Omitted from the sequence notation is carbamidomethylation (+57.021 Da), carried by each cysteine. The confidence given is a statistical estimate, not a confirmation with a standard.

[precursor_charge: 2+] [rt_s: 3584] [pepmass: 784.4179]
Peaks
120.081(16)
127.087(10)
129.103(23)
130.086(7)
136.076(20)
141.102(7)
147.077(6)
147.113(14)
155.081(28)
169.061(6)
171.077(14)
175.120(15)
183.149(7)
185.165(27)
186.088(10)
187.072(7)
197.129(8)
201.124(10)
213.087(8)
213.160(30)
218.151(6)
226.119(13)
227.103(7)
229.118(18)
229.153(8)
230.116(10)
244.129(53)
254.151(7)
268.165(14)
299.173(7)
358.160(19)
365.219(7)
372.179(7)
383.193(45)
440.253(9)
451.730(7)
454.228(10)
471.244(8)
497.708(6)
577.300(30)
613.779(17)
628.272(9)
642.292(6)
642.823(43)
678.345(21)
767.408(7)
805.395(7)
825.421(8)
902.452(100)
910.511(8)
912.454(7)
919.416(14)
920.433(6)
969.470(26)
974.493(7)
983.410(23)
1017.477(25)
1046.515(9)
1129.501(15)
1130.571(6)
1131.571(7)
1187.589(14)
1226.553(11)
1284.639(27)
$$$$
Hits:
#1 VIAPGLDPANCSVVR | near certain, 99%
Mods: only the fixed ones; Chemical formula: C67H114N20O21S; Calculated monoisotopic mass: 1566.8188 Da; Mass error: +1.6 ppm; Intensity explained: 41%; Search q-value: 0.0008; Order not fixed by the main ion series: V1-I2, A9-V14
Marked peaks:
y1: 175.120
a2: 185.165
b2: 213.160
int(APG): 226.119
int(PGL): 268.165
int(PGLD): 383.193
y8++: 451.730
y12++: 642.823
y13++: 678.345
y7: 805.395
y8: 902.452
y9: 1017.477
y10: 1130.571
y10 isotope: 1131.571
y11: 1187.589
y12: 1284.639

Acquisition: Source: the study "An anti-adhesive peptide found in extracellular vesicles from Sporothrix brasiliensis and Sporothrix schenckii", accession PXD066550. Sample source (organism): Sporothrix sp. Proteolysis was carried out with trypsin. MS instrument: Orbitrap Exploris 480 | fragmentation: HCD.